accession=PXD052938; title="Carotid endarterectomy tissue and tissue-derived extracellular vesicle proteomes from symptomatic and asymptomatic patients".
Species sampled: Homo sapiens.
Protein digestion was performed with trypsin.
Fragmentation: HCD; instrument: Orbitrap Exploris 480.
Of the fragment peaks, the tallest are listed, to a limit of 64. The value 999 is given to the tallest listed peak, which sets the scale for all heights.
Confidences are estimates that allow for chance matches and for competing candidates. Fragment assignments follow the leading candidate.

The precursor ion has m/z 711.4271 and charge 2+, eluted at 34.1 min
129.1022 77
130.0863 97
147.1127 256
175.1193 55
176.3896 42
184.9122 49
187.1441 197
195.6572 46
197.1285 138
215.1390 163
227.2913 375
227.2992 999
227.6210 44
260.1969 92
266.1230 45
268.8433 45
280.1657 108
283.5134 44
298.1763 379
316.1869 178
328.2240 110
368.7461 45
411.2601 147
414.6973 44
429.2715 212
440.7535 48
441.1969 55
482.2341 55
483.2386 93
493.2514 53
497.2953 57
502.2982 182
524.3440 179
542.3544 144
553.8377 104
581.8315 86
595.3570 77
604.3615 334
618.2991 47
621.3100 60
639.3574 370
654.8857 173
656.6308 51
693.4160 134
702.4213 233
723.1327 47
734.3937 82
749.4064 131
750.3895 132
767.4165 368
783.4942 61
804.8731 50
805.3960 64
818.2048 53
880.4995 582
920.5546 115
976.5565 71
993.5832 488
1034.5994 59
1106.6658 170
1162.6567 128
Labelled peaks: y1 (147.11) | y2 (260.20) | y4 (502.30) | y5 (639.36) | y6 (767.42) | y7 (880.50) | y7++ (440.75) | y8 (993.58) | y8++ (497.30) | y9 (1106.67) | y9++ (553.84) | y10++ (604.36) | y11++ (654.89) | b2 (215.14) | b3 (316.19) | b4 (429.27) | b5 (542.35) | b7 (783.49) | b8 (920.55) | b9 (1034.60) | b10 (1162.66) | b10++ (581.83) | y1-H2O (129.10) | y1-NH3 (130.09) | y6-NH3 (750.39) | y8-NH3 (976.56) | y10-H2O++ (595.36) | b2-H2O (197.13) | b3-H2O (298.18) | b4-H2O (411.26) | b5-H2O (524.34) | a2 (187.14) | parent-H2O++ (702.42) | int QH (266.12) | int TLL (328.22) | int LQHN (493.25)
Likeliest peptide: LTTLLLQHNQIK
Confidence: 99%
Competing matches: none in contention
Intensity explained: 69%
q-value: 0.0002
Organism: Homo sapiens
Precursor neutral mass: 1420.840 Da